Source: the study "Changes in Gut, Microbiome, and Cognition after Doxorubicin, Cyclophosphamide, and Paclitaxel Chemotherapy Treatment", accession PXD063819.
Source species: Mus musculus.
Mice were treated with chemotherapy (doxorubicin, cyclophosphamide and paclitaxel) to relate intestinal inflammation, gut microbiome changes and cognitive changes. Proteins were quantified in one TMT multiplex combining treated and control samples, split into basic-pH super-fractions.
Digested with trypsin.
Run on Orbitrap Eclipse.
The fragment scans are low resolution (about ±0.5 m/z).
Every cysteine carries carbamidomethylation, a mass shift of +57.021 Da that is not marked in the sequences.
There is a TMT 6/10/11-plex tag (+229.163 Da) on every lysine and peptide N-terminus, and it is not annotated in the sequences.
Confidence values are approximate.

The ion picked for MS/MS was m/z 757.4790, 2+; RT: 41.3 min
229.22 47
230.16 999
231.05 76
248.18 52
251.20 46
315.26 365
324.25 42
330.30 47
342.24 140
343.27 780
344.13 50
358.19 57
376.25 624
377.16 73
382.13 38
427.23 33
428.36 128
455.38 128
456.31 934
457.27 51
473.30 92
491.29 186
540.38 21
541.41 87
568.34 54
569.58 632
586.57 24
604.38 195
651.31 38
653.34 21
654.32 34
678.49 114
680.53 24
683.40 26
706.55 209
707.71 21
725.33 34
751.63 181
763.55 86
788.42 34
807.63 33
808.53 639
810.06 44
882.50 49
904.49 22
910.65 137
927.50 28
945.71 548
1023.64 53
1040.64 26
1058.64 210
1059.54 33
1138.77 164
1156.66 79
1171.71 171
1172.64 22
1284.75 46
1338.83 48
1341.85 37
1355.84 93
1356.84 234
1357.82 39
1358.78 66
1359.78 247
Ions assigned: 376.25 (y1 +K); 491.29 (y2 +D); 604.38 (y3 +I); 751.63 (y4 +F); 808.53 (y5 +G); 945.71 (y6 +H); 1058.64 (y7 +I); 1171.71 (y8 +I); 343.27 (b1 +I); 456.31 (b2 +I); 569.58 (b3 +I); 706.55 (b4 +H); 763.55 (b5 +G); 910.65 (b6 +F); 1023.64 (b7 +I); 1138.77 (b8 +D); 927.50 (y6-H2O); 1040.64 (y7-H2O); 315.26 (a1); 428.36 (a2); 541.41 (a3); 678.49 (a4); 473.30 (y2-H2O or y6++); 377.16 (y1 isotope); 457.27 (b2 isotope); 707.71 (b4 isotope); 1059.54 (y7 isotope); 1172.64 (y8 isotope)
Possible peptides: {"IIIHGFIDK": "99%"}
Modifications: only the fixed ones
Mass error: +0.0 ppm
Backbone bonds with an ion: 8 of 8
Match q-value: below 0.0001
Observed mass: 1512.943 Da
Order not shown by the fragments: none